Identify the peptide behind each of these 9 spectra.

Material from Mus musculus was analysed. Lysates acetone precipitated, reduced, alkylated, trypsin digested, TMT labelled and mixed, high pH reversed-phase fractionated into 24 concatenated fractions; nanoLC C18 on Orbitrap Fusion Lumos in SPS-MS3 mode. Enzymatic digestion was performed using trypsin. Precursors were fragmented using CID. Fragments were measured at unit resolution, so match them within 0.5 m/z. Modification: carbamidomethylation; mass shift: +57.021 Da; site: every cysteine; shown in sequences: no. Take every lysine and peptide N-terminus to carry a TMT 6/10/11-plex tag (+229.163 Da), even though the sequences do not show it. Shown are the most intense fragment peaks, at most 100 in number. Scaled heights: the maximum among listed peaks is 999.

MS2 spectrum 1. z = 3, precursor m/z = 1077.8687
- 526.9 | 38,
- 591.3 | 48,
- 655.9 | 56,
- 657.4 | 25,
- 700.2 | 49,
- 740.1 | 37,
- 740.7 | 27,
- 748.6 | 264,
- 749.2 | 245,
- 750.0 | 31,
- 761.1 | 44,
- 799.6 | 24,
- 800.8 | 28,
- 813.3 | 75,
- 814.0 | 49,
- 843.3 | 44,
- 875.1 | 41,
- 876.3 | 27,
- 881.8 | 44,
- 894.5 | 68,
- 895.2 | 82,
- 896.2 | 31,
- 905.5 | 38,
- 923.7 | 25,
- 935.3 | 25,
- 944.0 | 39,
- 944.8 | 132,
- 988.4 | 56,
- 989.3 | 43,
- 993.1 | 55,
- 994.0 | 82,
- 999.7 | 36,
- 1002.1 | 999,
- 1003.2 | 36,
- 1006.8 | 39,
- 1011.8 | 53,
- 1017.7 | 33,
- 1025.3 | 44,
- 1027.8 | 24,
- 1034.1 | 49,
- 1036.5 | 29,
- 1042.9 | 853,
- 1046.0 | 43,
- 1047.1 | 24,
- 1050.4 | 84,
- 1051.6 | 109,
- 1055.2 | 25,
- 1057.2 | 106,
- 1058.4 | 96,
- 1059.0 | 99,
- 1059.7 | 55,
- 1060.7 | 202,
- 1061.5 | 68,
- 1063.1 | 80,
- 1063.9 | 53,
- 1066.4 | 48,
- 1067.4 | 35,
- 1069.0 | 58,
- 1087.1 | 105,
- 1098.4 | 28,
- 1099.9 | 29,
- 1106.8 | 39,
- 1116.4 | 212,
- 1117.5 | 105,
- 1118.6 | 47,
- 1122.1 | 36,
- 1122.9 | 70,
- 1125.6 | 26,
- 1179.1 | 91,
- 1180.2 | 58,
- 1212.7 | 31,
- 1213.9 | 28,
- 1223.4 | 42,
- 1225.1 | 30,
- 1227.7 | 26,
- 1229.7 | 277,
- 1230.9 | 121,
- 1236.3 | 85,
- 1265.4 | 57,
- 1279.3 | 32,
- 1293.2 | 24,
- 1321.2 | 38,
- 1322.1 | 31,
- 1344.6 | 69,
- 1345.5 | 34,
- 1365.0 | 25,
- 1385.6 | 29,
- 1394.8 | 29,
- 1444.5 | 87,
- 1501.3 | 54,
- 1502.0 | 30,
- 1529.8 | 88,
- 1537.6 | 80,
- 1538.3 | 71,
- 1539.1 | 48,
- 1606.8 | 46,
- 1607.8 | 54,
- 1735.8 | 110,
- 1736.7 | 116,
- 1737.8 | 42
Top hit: NCGSFTREEADEYVDIGALNGIFVLGR (prob. 0.99)
Fragment ions:
b11++	748.6
b13++	895.2
b14++	944.8
y9+	988.4
y9+ M+1	989.3
b15++	1002.1
b17++	1087.1
y11+	1116.4
y11+ M+1	1117.5
b19++	1179.1
y12+	1229.7
y12+ M+1	1230.9
b20++	1236.3
y13+	1344.6
y13+ M+1	1345.5
y26++ or b24++	1444.5
y15+	1606.8
y15+ M+1	1607.8
y16+	1735.8
y16+ M+1	1736.7

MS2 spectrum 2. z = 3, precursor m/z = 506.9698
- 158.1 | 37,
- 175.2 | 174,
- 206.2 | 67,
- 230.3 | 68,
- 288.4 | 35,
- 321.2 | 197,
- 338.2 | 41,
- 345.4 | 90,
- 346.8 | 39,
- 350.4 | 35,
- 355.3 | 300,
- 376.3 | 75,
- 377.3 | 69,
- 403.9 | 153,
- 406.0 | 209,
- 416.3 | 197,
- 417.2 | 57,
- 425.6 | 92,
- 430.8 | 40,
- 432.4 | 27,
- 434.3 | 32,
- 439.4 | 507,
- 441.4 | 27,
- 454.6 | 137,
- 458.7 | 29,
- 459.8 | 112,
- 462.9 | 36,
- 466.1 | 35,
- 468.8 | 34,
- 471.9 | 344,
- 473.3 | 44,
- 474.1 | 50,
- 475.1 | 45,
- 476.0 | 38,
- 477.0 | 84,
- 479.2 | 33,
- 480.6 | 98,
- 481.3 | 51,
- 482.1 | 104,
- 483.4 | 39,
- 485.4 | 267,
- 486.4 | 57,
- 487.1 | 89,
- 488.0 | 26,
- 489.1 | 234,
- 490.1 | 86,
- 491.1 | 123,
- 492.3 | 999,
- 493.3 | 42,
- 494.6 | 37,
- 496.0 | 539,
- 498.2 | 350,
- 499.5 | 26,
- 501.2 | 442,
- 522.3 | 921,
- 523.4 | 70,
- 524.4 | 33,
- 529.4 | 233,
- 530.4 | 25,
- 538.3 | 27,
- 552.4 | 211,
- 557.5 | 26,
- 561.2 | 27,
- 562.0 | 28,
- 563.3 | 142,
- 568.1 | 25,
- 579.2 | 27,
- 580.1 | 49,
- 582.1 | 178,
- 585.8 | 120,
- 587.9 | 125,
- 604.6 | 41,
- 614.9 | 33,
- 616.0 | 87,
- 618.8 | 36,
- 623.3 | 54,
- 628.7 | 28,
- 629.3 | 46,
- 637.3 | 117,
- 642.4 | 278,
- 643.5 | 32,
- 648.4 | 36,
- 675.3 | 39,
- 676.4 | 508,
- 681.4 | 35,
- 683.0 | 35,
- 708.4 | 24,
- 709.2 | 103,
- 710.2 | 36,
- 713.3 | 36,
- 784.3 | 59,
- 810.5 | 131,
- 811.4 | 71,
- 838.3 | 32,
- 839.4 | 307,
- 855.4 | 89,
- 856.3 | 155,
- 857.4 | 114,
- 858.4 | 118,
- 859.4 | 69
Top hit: LHDNPALLAAVR (prob. 0.99)
Fragment ions:
y1+	175.2
b4++	355.3
b5++	403.9
y8++	406.0
y4+	416.3
y4+ M+1	417.2
b6++	439.4
b7++	496.0
precursor-H2O+++	501.2
y5+	529.4
y5+ M+1	530.4
b8++	552.4
b9++	587.9
b10++	623.3
y6+	642.4
y6+ M+1	643.5
y8+	810.5
y8+ M+1	811.4

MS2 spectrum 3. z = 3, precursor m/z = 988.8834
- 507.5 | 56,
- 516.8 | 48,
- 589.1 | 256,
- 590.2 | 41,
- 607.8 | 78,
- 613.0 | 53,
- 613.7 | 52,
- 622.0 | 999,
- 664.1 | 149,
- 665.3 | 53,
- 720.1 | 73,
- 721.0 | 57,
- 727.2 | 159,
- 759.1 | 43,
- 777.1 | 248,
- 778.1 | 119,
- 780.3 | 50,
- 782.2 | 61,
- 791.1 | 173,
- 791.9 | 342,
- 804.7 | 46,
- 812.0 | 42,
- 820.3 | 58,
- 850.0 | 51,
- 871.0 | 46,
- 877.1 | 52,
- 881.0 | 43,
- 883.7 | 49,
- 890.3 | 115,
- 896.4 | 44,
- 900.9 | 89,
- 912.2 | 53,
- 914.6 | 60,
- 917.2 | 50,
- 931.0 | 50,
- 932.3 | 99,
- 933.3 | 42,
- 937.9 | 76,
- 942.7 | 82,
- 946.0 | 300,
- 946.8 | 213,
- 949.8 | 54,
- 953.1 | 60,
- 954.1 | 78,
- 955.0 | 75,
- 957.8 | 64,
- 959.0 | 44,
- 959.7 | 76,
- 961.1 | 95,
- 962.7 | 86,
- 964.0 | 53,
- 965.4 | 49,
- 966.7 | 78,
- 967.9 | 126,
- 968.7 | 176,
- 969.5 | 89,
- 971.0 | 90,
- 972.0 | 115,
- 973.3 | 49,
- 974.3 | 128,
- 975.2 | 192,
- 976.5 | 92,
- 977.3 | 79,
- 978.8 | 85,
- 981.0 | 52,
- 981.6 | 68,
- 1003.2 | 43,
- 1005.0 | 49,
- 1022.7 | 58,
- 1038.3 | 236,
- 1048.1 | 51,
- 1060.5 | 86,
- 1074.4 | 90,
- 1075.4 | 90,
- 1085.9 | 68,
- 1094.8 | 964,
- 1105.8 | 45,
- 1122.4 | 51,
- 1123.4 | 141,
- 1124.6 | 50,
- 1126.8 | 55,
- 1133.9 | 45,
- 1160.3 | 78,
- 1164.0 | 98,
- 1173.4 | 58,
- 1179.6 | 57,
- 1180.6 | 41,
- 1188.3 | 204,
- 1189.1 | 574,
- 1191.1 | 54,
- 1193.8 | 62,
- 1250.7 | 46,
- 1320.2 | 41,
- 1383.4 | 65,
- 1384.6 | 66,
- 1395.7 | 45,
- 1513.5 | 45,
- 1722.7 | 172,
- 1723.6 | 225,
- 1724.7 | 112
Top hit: THPVPIGTPIPLEPLVALLGMPEEGSA (prob. 0.90)
Fragment ions:
y6+	589.1
y6+ M+1	590.2
b10++	622.0
b4+	664.1
b4+ M+1	665.3
y7+	720.1
y8-H2O+	759.1
y8+	777.1
y8+ M+1	778.1
b13++	791.9
y9+	890.3
b15++	896.4
b16++	946.0
b18++	1038.3
y11+	1074.4
b19++	1094.8
b20++	1123.4
y12+	1173.4
b21++	1189.1
y17+	1722.7
y17+ M+1	1723.6

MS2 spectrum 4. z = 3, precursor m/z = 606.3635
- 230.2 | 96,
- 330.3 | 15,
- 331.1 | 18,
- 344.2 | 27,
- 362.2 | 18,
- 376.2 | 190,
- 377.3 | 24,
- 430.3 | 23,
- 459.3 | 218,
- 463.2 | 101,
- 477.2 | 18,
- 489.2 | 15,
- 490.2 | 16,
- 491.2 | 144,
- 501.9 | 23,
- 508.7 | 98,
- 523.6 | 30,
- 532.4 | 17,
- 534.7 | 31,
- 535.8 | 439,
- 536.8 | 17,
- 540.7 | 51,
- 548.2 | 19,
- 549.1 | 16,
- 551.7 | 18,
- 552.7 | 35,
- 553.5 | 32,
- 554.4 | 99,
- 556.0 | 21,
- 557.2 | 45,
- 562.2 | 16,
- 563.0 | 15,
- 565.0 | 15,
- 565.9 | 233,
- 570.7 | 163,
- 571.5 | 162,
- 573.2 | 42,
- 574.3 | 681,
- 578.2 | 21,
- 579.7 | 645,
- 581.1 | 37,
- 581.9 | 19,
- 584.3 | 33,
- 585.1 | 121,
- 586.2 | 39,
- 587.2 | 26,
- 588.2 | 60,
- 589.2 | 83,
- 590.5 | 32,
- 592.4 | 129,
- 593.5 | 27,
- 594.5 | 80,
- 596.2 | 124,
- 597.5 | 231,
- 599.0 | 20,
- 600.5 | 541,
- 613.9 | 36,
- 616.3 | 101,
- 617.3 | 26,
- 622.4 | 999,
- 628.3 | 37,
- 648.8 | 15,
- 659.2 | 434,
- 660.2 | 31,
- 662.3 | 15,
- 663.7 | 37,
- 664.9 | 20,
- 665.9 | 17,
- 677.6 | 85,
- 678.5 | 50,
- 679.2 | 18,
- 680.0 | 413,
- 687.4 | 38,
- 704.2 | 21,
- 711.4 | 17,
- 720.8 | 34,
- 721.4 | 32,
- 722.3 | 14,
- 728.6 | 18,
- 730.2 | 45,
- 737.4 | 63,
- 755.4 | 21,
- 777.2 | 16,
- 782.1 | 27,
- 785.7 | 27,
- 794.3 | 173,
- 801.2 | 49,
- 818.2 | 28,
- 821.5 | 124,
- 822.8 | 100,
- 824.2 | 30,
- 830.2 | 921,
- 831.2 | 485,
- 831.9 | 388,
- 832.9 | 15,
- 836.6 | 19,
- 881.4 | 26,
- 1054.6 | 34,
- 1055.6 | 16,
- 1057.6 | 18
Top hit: NDDLNKPVSK (prob. 0.99)
Fragment ions:
b2++	230.2
b1+	344.2
y1+	376.2
y1+ M+1	377.3
b2+	459.3
y2+	463.2
y5++	508.7
y6++	565.9
b3+	574.3
b6++	579.7
precursor-H2O+++	600.5
y7++	622.4
b7++	628.3
y4+	659.2
y4+ M+1	660.2
y8++	680.0
b4+	687.4
b9++	721.4
y9++	737.4

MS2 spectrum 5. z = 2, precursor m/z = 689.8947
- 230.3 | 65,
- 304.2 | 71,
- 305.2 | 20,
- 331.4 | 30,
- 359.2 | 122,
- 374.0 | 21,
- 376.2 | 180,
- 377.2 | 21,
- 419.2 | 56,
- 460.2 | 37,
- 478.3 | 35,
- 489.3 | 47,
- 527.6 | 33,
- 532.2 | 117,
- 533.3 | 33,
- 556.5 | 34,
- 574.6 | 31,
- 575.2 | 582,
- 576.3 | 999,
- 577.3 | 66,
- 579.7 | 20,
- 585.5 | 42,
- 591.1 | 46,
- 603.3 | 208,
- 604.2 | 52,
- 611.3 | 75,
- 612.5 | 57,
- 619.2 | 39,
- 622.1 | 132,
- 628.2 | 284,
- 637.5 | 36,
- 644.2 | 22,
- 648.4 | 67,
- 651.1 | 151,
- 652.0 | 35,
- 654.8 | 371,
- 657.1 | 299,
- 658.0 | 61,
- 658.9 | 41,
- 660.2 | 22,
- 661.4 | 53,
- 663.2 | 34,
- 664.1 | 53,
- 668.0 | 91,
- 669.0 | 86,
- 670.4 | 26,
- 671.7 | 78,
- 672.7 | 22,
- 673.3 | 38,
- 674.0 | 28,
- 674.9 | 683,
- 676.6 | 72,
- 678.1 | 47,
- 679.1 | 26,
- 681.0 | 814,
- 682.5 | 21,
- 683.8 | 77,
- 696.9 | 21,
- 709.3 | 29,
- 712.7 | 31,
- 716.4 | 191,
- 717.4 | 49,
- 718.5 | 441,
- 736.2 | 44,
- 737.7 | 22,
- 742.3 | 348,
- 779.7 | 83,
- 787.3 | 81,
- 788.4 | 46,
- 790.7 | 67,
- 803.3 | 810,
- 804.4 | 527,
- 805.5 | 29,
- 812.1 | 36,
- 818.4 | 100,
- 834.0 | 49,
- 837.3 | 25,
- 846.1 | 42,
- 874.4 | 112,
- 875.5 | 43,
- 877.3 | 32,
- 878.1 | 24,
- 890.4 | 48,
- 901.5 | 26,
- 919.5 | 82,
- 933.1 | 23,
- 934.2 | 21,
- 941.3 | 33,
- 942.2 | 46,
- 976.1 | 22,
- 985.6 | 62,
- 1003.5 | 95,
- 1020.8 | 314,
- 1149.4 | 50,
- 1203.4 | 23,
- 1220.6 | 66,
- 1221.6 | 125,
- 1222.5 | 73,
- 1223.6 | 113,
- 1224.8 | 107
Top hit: ETDLDSLK (prob. 0.98)
Fragment ions:
b1+	359.2
y1+	376.2
y1+ M+1	377.2
b2+	460.2
y2+	489.3
b3+	575.2
y3+	576.3
y3+ M+1	577.3
b4-H2O+	670.4
precursor-H2O++	681.0
b5+	803.3
b6+	890.4
y6-H2O+	901.5
y6+	919.5
b7+	1003.5
y7+	1020.8

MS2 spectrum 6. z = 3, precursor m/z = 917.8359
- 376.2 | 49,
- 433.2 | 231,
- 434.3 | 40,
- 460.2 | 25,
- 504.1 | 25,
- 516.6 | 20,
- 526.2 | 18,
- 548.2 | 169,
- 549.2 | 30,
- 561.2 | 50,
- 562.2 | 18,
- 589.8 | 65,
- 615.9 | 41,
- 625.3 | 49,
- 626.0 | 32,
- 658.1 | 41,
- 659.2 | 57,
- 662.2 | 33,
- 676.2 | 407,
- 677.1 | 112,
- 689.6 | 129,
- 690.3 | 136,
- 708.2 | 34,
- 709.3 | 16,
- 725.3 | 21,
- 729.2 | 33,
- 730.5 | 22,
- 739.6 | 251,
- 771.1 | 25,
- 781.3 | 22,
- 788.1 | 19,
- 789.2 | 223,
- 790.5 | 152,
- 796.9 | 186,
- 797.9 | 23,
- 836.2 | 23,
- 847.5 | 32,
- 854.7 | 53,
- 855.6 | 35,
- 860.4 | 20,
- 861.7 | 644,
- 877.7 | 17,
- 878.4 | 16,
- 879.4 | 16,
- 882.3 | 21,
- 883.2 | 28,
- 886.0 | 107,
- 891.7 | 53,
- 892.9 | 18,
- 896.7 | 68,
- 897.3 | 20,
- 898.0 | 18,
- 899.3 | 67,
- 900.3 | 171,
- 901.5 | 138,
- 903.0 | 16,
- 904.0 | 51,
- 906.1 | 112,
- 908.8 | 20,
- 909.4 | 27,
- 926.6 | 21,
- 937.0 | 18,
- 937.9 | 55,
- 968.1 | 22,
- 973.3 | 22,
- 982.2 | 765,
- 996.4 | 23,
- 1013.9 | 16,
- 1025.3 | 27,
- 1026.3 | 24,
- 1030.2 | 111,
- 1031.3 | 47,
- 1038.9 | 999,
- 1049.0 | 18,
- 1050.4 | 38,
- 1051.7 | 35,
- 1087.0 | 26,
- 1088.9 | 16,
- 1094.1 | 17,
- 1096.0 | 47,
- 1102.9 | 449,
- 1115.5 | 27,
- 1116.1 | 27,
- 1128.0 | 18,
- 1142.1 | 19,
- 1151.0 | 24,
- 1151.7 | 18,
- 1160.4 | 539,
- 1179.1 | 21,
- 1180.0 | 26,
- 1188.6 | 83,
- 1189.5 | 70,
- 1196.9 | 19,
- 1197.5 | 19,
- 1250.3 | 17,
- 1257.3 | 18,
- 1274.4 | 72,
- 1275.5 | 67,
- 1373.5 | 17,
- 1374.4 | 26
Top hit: EHLVQTLQAEVDELQIQDGK (prob. 0.99)
Fragment ions:
y1+	376.2
y2+	433.2
y2+ M+1	434.3
y3+	548.2
y3+ M+1	549.2
y4-H2O+	658.1
y4-NH3+	659.2
y4+	676.2
y4+ M+1	677.1
b10++	689.6
b4+	708.2
b4+ M+1	709.3
b11++	739.6
y5+	789.2
b12++	796.9
b5+	836.2
b13++	861.7
y6-NH3+	900.3
b15++	982.2
y7+ or b16-NH3++	1030.2
b16++	1038.9
b7+	1050.4
b17++	1102.9
b18++	1160.4
b19++	1188.6
y9+	1274.4
y9+ M+1	1275.5

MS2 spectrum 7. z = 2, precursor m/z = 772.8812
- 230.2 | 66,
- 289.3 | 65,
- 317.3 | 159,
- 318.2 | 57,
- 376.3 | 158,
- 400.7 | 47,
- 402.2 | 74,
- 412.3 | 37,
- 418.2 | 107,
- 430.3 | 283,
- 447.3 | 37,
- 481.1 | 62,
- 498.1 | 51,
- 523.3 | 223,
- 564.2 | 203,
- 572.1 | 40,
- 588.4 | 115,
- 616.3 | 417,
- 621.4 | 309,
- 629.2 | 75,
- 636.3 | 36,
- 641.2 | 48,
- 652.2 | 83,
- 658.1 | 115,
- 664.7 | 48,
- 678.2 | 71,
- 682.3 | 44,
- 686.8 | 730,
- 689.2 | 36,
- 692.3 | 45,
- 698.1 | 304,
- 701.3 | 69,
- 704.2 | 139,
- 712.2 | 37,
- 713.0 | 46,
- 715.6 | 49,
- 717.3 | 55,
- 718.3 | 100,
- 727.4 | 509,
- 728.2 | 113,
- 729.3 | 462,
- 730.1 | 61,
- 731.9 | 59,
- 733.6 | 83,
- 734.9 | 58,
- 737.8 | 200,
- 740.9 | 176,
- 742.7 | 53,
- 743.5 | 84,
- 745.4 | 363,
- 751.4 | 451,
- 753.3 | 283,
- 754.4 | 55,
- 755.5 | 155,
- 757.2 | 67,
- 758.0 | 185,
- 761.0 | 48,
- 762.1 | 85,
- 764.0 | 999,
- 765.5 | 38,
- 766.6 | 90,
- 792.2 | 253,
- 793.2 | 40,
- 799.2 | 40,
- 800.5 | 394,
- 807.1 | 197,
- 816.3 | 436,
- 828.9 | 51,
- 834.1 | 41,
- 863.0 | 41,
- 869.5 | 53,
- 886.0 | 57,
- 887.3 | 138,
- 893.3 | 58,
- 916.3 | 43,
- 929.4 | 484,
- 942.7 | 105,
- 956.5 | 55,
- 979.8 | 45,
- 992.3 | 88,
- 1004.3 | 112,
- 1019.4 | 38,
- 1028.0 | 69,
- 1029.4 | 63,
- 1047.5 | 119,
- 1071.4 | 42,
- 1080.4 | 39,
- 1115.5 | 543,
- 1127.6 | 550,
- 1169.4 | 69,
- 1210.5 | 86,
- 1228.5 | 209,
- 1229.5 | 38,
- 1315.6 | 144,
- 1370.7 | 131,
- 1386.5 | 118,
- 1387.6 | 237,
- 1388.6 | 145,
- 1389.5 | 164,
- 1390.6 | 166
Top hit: SLWLASCYCR (prob. 0.99)
Fragment ions:
a1+	289.3
b1+	317.3
a2+	402.2
b2-H2O+	412.3
b2+	430.3
y3-NH3+	481.1
y3+	498.1
a3+	588.4
b3+	616.3
y4-NH3+	641.2
y4+	658.1
a4+	701.3
b4+	729.3
b4+ M+1	730.1
y5+	745.4
precursor-H2O++	764.0
y6-NH3+	799.2
b5+	800.5
y6+	816.3
b6-H2O+	869.5
b6+	887.3
y7+	929.4
b7+	1047.5
y8+	1115.5
b8+ or y9-H2O+	1210.5
y9+	1228.5
y9+ M+1	1229.5
b9+	1370.7

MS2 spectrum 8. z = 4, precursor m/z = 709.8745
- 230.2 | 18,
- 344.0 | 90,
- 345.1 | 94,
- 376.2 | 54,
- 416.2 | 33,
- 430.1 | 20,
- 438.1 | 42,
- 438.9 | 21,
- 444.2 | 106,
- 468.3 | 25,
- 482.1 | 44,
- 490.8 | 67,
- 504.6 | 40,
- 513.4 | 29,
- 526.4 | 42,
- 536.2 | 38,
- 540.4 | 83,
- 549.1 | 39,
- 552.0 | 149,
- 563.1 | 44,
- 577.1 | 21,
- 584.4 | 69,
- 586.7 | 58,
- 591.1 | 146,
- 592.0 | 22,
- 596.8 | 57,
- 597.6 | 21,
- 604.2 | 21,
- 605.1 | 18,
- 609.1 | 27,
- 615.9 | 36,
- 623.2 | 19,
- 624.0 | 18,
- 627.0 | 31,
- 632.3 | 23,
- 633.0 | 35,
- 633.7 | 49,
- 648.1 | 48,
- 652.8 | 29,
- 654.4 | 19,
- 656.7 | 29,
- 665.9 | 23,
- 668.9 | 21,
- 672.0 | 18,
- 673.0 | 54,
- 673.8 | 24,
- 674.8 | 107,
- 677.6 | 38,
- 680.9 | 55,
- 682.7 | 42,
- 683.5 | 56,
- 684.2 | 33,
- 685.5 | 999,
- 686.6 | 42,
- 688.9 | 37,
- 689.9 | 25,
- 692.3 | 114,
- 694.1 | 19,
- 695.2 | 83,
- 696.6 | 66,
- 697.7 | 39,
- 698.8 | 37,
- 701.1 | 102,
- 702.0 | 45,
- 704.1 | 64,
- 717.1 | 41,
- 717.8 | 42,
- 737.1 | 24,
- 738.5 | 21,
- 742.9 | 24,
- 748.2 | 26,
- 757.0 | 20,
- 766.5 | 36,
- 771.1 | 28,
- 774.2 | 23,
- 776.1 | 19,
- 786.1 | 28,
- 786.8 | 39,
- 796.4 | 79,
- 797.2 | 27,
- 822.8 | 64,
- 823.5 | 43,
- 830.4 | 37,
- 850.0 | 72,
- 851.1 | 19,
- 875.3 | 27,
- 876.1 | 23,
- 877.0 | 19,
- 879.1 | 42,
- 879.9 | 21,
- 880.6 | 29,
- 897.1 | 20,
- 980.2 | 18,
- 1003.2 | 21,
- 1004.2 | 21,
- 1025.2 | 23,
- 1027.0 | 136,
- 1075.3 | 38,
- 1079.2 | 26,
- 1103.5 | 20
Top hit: HILEGGSGVIIEHPGEES[Phospho]PGRK (prob. 0.99)
Fragment ions:
y4++	344.0
y1+	376.2
b9++	540.4
precursor-H3PO4++++	685.5
b18-H3PO4++	1027.0

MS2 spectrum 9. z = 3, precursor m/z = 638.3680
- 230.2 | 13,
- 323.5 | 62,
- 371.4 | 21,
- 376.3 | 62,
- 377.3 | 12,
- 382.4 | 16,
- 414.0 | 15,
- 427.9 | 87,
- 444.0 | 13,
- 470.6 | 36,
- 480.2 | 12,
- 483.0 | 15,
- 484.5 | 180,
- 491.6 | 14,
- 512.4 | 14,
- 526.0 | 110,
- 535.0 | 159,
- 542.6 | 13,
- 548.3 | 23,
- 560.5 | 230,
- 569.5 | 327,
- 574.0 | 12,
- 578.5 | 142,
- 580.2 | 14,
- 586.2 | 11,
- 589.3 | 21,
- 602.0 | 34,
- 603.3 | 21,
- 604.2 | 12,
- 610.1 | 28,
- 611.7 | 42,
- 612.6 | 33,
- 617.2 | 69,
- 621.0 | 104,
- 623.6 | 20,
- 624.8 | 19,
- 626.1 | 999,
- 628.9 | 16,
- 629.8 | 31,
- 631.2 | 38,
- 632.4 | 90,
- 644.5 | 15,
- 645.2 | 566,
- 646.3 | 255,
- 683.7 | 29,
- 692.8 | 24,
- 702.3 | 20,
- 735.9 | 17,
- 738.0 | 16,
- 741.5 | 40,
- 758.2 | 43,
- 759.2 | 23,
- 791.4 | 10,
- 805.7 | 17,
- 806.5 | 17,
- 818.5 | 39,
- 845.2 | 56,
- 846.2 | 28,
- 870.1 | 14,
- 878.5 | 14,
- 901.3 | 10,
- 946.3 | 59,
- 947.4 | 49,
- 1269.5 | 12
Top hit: LHTCLLTSLPPLYR (prob. 0.99)
Fragment ions:
b5++	427.9
b6++	484.5
b7++	535.0
y4+	548.3
b8-H2O++	569.5
b8++	578.5
b9-H2O++ or b9-NH3++	626.1
precursor-H2O+++	632.4
y5+	645.2
y5+ M+1	646.3
y6+	758.2
y6+ M+1	759.2
y7+	845.2
y7+ M+1	846.2
y8+	946.3